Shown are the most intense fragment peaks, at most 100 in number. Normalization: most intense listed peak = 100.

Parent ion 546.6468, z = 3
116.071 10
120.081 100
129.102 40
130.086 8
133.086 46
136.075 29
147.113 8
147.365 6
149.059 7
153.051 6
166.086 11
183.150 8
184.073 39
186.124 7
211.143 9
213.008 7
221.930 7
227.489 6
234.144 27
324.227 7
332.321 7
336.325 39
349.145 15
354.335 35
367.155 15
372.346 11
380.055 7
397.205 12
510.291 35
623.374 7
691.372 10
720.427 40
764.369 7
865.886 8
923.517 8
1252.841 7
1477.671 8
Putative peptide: GKSTLGFLNPLLYSK, probability 99%
PTMs: none
Calculated mass: 1636.9188 Da
Precursor mass error: -0.2 ppm
Cleavages seen: 8 of 14
Precursor neutral mass: 1636.919 Da
Specificity: one end was not made by the enzyme
Matched peaks: 120.08 immonium F, 129.10 y(1)-H2O, 130.09 y(1)-NH3, 136.08 immonium Y, 147.11 y(1), 183.15 int PL-CO, 186.12 b(2), 211.14 int PL, 234.14 y(2), 324.23 int PLL, 397.21 y(3), 510.29 y(4), 623.37 y(5), 691.37 b(7), 720.43 y(6)

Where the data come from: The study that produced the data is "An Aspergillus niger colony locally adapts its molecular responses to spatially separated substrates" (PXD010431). Taxon: Aspergillus niger. The study asks whether a single Aspergillus niger colony adapts its molecular responses locally when different parts of it grow on spatially separated carbon substrates (glucose, wheat bran, sugar beet pulp). Colony sections were profiled by transcriptomics, proteomics and metabolomics; this dataset holds a proteomics run. Sample conditions: extract: tryptic peptides. Enzyme: trypsin. What were the spectra measured on? Q Exactive.